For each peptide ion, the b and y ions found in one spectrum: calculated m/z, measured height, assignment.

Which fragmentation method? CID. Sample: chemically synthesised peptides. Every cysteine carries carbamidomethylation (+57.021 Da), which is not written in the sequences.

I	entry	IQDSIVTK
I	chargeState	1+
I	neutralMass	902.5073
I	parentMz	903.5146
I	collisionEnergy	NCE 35
mass         Abundance    annotation
======================================
347.229      51           y3
357.177      32           b3
444.209      28           b4
460.313      13           y4
547.345      100          y5
557.293      38           b5
656.361      23           b6
662.372      84           y6
757.409      23           b7
790.430      11           y7

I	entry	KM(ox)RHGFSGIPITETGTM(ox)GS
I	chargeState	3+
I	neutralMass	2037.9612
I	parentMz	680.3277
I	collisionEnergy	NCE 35
mass         Abundance    annotation
======================================
285.152      1            b4^2+
310.107      3            y3
387.197      2            b6^2+
411.154      3            y4
430.713      2            b7^2+
459.224      2            b8^2+
468.176      5            y5
515.766      86           b9^2+
564.293      4            b10^2+
569.298      16           b4
620.835      100          b11^2+
626.319      22           b5
671.358      31           b12^2+
698.266      3            y7
735.880      30           b13^2+
773.388      1            b6
786.404      29           b14^2+
799.314      13           y8
804.372      2            y16^2+
814.914      25           b15^2+
860.420      2            b7
865.438      40           b16^2+
882.423      1            y17^2+
912.398      1            y9
917.441      3            b8
938.956      62           b17^2+
955.940      8            y18^2+
967.467      7            b18^2+
1009.451     36           y10
1030.525     4            b9

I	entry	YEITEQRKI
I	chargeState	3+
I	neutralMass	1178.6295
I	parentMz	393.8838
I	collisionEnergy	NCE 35
mass         Abundance    annotation
======================================
272.682      3            y4^2+
293.113      17           b2
387.727      2            y6^2+
444.269      100          y7^2+
508.790      21           y8^2+
524.775      1            b8^2+
544.357      2            y4